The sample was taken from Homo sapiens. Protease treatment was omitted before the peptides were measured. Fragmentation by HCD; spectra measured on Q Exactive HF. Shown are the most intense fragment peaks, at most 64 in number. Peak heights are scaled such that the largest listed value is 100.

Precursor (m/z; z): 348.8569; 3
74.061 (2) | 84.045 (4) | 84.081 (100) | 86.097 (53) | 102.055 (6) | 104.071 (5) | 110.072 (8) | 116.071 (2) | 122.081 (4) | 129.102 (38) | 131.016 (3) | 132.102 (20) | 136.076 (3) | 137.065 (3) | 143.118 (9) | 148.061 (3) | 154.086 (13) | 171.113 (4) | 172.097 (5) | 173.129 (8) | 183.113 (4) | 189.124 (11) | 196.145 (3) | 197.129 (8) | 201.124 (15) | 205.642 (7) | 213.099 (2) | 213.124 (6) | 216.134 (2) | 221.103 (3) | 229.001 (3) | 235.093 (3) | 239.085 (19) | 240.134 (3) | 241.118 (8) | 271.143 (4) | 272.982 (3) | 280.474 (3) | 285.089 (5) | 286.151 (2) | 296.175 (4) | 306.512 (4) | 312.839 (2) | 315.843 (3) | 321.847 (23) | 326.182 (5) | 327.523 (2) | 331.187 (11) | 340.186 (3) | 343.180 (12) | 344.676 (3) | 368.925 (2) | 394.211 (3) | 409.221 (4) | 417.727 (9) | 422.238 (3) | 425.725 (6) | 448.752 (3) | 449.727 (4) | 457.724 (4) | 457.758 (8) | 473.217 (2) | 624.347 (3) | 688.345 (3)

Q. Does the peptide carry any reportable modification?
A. Yes, modified as follows: oxidation on M6.

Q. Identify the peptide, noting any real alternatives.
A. KEVSKM(+15.99)HGL
ID confidence: 99%

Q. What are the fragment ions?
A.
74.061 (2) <?> | 84.045 (4) <immonium E-H2O> | 84.081 (100) <immonium K-NH3> | 86.097 (53) <immonium L/I> | 102.055 (6) <immonium E> | 104.071 (5) <?> | 110.072 (8) <immonium H> | 116.071 (2) <?> | 122.081 (4) <?> | 129.102 (38) <?> | 131.016 (3) <?> | 132.102 (20) <y1> | 136.076 (3) <?> | 137.065 (3) <?> | 143.118 (9) <?> | 148.061 (3) <?> | 154.086 (13) <?> | 171.113 (4) <y2-H2O> | 172.097 (5) <?> | 173.129 (8) <?> | 183.113 (4) <?> | 189.124 (11) <y2> | 196.145 (3) <?> | 197.129 (8) <?> | 201.124 (15) <?> | 205.642 (7) <?> | 213.099 (2) <?> | 213.124 (6) <?> | 216.134 (2) <?> | 221.103 (3) <?> | 229.001 (3) <?> | 235.093 (3) <?> | 239.085 (19) <?> | 240.134 (3) <b2-H2O> | 241.118 (8) <b2-NH3> | 271.143 (4) <?> | 272.982 (3) <?> | 280.474 (3) <?> | 285.089 (5) <?> | 286.151 (2) <?> | 296.175 (4) <?> | 306.512 (4) <?> | 312.839 (2) <?> | 315.843 (3) <?> | 321.847 (23) <?> | 326.182 (5) <y3> | 327.523 (2) <parent-CH4SO^3> | 331.187 (11) <?> | 340.186 (3) <b3-NH3> | 343.180 (12) <parent-NH3^3> | 344.676 (3) <y6^2> | 368.925 (2) <?> | 394.211 (3) <y7^2> | 409.221 (4) <y4-CH4SO> | 417.727 (9) <?> | 422.238 (3) <?> | 425.725 (6) <?> | 448.752 (3) <?> | 449.727 (4) <y8-H2O^2> | 457.724 (4) <?> | 457.758 (8) <?> | 473.217 (2) <y4> | 624.347 (3) <y6-CH4SO> | 688.345 (3) <y6>

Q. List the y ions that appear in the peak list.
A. y1, y2, y3, y4, y6 and y7.

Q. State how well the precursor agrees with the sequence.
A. Calculated m/z 348.8551 implies an error of +5.3 ppm.

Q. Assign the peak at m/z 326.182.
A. That's y3 at m/z 326.182, in other words the last 3 residues (HGL), charge 1+.